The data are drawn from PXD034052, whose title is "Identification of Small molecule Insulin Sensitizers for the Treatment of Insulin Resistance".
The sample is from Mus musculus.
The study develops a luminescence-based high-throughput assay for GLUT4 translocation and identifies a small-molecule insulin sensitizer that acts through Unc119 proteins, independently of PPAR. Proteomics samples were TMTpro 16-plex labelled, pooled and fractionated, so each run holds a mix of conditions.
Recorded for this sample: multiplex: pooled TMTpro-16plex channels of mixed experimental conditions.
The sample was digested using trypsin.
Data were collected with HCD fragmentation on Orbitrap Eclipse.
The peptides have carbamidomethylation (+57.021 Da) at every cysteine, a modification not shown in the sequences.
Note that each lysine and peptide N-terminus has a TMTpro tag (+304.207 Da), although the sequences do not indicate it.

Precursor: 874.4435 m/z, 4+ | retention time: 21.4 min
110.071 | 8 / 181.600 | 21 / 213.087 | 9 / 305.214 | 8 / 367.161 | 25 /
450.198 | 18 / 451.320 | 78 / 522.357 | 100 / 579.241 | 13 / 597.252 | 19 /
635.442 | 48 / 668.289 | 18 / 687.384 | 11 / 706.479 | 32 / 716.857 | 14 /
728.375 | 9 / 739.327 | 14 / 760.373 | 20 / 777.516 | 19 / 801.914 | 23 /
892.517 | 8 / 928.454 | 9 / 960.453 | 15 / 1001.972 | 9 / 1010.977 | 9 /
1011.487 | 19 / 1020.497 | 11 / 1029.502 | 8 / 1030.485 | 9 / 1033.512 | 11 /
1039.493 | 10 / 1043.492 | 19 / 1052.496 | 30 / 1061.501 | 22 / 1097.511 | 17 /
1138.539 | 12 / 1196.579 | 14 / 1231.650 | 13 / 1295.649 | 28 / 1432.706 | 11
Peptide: M[Oxidation]AEQTTDVVHSPSTDTTPGPDTEAALAK
Posterior probability: 99%
Close rivals: none close
Chemical formula: C135[13C]14H242N34[15N]4O55S
Theoretical neutral mass: 3493.7380 Da
Mass error: +2.0 ppm
Explained intensity: 76%
Bonds covered: 14 of 27
Protein match: Microtubule-associated protein 4 (Map4, P27546)
Residues: 244-271
Measured neutral mass: 3493.745 Da
Residues whose order the peaks leave open: M1-D7, P12-D15, P18-G19, P20-E23
Ion assignments: y1+ 451.320, y2+ 522.357, y3+ 635.442, y4+ 706.479, y5+ 777.516, y11++ 687.384, b7+ 1097.511, b8+ 1196.579, b9+ 1295.649, b10+ 1432.706, b10++ 716.857, b11++ 760.373, b15++ 960.453, b16++ 1010.977, b17++ 1061.501, b19++ 1138.539, b7-CH4SO+ 1033.512, b9-CH4SO+ 1231.650, b16-H2O++ 1001.972, b17-H2O++ 1052.496, internal-PD 213.087, internal-PGPD 367.161, internal-PGPDTE 597.252, H immonium 110.071, cleaved tag 305.214, b16++ isotope 1011.487